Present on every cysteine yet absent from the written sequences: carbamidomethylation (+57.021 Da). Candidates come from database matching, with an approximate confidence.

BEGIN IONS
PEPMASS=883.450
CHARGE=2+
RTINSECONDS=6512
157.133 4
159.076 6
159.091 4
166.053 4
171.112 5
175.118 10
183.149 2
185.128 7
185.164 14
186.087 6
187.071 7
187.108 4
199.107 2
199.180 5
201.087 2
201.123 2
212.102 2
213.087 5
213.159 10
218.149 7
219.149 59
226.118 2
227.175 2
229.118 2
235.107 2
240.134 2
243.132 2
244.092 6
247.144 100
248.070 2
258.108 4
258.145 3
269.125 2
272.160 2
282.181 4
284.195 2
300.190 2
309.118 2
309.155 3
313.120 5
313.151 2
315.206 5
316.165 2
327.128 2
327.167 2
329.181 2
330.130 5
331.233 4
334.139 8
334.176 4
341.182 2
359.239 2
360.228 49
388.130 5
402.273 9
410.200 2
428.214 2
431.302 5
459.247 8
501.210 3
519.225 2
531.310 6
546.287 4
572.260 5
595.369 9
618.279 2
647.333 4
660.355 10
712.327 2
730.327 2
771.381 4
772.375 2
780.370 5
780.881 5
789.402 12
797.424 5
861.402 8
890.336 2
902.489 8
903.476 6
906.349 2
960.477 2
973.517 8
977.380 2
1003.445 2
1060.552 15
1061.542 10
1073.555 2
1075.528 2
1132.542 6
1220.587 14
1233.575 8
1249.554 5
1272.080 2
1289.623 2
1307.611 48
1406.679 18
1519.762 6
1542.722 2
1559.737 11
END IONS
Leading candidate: FVLVSCSALEEEALAK (prob. 90%)
PTMs: only the fixed ones; Chemical formula: C78H128N18O26S; Intensity explained: 63%; From protein: C4-dicarboxylate transport transcriptional regulatory protein DctD (dctD-1, Q5LS76); Protein positions: 198-213; Order not fixed by the main ion series: F1-V2, A15-K16
Assignments: b2+ at 247.14; a2+ at 219.15; b3+ at 360.23; y12+ at 1307.61; y13+ at 1406.68; y10+ at 1060.55; int VL-CO at 185.16; y11+ at 1220.59; y7+ at 789.40; int VL at 213.16; y6+ at 660.36; y4+ at 402.27; y8+ at 902.49; y9+ at 973.52; y2+ at 218.15; int AL at 185.13; y14+ at 1519.76; int SA at 159.08; y5+ at 531.31; int EEA at 330.13; int LVS-H2O at 282.18; y7-H2O+ at 771.38; int AL-CO at 157.13; y3+ at 331.23; int VS at 187.11; y2-NH3+ at 201.12; int EA at 201.09; int SC at 248.07; y7-NH3+ at 772.38; int SAL at 272.16; int LE at 243.13; int LVS at 300.19

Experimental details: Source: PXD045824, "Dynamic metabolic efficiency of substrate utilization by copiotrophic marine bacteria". The study's record names Alteromonas macleodii and Ruegeria pomeroyi DSS-3. Sample details: strain: DSS-3; material: cells; medium: acetate. The peptides come from proteins digested with trypsin. Spectra from Orbitrap Fusion.